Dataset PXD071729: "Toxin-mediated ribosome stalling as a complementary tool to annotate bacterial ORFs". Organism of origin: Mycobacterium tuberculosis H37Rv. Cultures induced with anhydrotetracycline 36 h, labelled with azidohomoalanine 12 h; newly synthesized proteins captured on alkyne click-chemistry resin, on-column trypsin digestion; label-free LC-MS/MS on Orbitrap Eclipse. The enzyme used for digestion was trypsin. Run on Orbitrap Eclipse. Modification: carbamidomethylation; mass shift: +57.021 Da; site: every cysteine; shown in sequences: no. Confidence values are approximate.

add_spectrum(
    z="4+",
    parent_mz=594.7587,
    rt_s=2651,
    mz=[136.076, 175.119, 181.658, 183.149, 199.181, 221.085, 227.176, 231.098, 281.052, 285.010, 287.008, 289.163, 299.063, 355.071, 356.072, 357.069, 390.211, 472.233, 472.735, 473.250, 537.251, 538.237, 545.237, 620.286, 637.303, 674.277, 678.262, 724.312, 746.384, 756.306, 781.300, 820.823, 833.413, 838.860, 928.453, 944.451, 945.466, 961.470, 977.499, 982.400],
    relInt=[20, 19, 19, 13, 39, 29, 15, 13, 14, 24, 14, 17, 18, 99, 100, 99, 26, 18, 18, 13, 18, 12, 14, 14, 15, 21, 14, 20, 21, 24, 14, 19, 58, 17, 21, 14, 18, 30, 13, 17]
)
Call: NSGAHAVVEGVGDHGCEYM(ox)TGGR [0.90]
Monoisotopic mass: 2375.0019 Da
Intensity explained: 22%
Taxon: Mycobacterium tuberculosis
Order not fixed by the main ion series: N1-A6, G10-V11, G12-E17
Peak identities: y4+ (390.211) | y14++ (756.306) | Imm-Y (136.076) | y15++ (820.823) | y1+ (175.119) | y5+ (537.251) | b17++ (838.860) | y3+ (289.163) | b7+ (637.303) | b7-NH3+ (620.286) | y12++ (678.262) | y5-CH4SO+ (473.250) | b6+ (538.237)